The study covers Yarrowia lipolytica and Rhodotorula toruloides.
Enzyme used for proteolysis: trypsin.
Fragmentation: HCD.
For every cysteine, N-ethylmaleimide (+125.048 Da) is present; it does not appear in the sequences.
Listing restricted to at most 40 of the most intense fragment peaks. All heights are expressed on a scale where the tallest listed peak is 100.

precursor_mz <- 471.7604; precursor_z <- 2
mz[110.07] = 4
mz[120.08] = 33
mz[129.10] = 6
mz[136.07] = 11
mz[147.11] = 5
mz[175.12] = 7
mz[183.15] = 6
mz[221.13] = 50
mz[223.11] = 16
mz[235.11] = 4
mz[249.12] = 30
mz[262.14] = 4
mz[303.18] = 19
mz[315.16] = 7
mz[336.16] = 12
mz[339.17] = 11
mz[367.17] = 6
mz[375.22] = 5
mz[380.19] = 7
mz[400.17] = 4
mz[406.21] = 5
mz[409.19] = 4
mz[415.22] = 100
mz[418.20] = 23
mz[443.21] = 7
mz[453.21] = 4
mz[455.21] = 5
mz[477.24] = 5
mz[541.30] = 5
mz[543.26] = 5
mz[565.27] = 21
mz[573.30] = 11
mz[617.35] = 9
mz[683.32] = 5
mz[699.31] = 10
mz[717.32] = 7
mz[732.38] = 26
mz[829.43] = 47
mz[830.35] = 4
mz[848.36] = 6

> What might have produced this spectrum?
* LPDELLDK (confidence 99%)

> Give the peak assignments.
129.10 -> y1-H2O; 147.11 -> y1; 183.15 -> a2; 262.14 -> y2; 375.22 -> y3; 415.22 -> y7^2; 455.21 -> b4; 617.35 -> y5; 683.32 -> internal PDELLD; 732.38 -> y6; 829.43 -> y7